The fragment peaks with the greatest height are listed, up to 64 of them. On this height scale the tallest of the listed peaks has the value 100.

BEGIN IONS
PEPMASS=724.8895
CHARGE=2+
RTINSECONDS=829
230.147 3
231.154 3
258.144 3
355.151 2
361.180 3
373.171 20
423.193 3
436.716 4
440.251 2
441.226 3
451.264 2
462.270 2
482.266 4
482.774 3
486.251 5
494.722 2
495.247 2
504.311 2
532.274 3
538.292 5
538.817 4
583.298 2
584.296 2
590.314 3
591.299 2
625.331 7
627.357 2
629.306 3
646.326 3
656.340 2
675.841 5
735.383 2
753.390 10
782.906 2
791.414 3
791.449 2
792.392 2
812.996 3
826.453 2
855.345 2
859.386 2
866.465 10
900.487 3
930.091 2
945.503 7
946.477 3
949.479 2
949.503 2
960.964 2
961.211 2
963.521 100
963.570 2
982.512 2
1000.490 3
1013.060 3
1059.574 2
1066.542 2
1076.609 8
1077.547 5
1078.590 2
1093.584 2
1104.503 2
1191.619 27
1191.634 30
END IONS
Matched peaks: 451.264 -> y3, 538.292 -> y4, 625.331 -> y5, 753.390 -> y6, 866.465 -> y7, 963.521 -> y8, 482.266 -> y8++, 1076.609 -> y9, 538.817 -> y9++, 1191.634 -> y10, 258.144 -> b2, 373.171 -> b3, 486.251 -> b4, 583.298 -> b5, 735.383 -> y6-H2O, 945.503 -> y8-H2O, 1059.574 -> y9-NH3, 1093.584 -> b10-H2O, 230.147 -> a2
Plausible peptides:
#1 [+57.0215]-SIDLPIQSSLYR, probability 70%

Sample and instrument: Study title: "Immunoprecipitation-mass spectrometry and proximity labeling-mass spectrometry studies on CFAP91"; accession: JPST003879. The sample analysed here came from Mus musculus. The study asks which proteins interact with or lie close to the radial spoke 3 protein CFAP91 in mouse testis and sperm. Testis lysates from wild-type mice and from Cfap91 knockout mice rescued with a CFAP91-BioID2-3xFLAG transgene were immunoprecipitated with anti-FLAG. Sperm from the same genotypes were biotin-labelled and streptavidin pull-downs were analysed by LC-MS/MS. Conditions of this sample: method: nanoLC-MS/MS, timsTOF Pro. For digestion, trypsin was used.